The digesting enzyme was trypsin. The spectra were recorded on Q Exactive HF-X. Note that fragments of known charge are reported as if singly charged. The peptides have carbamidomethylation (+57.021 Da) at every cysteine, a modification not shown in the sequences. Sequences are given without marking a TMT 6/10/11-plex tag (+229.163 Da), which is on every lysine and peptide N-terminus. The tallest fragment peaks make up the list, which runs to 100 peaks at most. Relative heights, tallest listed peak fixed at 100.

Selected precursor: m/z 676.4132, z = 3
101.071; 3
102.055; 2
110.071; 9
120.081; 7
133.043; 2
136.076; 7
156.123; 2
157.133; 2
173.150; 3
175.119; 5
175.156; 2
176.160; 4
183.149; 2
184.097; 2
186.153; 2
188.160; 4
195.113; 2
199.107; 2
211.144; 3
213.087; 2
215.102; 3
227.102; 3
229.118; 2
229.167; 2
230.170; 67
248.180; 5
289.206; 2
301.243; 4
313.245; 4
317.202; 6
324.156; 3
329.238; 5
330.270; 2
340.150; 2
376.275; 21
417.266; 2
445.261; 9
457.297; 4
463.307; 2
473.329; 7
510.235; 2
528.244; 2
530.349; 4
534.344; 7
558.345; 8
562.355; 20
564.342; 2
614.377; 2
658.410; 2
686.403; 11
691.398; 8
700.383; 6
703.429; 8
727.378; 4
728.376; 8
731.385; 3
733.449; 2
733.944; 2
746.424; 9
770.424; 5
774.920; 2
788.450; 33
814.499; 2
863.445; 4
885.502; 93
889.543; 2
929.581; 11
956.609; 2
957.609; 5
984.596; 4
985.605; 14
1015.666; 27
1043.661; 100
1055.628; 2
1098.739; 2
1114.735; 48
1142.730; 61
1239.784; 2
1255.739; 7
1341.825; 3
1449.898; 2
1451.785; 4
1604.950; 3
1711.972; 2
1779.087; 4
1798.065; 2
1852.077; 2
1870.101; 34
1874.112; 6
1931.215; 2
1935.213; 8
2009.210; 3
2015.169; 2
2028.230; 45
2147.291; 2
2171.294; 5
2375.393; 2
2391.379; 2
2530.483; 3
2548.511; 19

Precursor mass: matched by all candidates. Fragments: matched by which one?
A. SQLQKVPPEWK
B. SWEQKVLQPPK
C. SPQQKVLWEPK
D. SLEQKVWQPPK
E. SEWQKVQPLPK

SQLQKVPPEWK, candidate A. Count the b and y ions that match: 14 for A, 3 for B, 5 for C, 3 for D and 3 for E.

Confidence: very strong
Explained peaks: 1043.661 b5, 885.502 y5, 230.170 cleaved tag, 1142.730 b6, 1114.735 a6, 788.450 y4, 1015.666 a5, 376.275 y1, 562.355 y2, 686.403 b4, 445.261 b2, 691.398 y3, 558.345 b3, 317.202 b1, 530.349 a3, 1341.825 y7, 227.102 internal-PE, 324.156 internal-PPE, 101.071 immonium Q, 1239.784 b7, 733.944 b9^2+ iso1, 510.235 internal-PPEW, 199.107 internal-PE-CO, 289.206 a1, 733.449 b9^2+, 658.410 a4, 102.055 immonium E, 417.266 a2, 195.113 internal-PP